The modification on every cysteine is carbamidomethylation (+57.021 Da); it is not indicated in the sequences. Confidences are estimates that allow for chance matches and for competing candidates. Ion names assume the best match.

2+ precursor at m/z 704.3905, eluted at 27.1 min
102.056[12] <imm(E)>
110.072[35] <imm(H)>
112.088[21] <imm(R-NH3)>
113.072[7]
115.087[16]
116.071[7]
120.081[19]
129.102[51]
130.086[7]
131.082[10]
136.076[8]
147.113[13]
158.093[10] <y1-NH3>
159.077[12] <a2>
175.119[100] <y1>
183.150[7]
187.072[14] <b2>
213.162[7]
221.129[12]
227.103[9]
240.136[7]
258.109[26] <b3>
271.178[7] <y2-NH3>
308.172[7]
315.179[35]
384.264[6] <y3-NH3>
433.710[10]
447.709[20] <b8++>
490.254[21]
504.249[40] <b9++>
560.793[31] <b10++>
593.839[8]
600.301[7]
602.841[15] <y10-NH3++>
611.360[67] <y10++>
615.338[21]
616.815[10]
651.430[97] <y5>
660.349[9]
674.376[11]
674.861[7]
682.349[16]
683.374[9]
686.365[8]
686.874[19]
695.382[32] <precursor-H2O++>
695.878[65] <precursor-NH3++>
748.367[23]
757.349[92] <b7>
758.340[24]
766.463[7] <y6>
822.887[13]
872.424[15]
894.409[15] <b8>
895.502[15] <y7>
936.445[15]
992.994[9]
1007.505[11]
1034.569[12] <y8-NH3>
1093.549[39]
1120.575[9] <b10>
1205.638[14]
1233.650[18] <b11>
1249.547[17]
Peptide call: GEAVREDHLLLR - near certain
Modifications: none
Formula: C60H102N20O19
Calculated mass: 1406.7630 Da
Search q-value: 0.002
Precursor neutral mass: 1406.766 Da

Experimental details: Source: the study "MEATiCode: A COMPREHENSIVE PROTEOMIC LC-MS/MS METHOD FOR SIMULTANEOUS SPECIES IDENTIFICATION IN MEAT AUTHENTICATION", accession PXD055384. The study develops a proteomic LC-MS/MS workflow and a database of species-specific peptides to identify beef, pork, chicken, lamb and other species in raw, processed and cooked meat products for fraud detection. Only one run, a meat mixture, is in this dataset. Recorded for this sample: extract: ammonium bicarbonate protein extract, tryptic digest. Proteolytic enzyme: trypsin. Note that the data were acquired on Q Exactive with HCD fragmentation.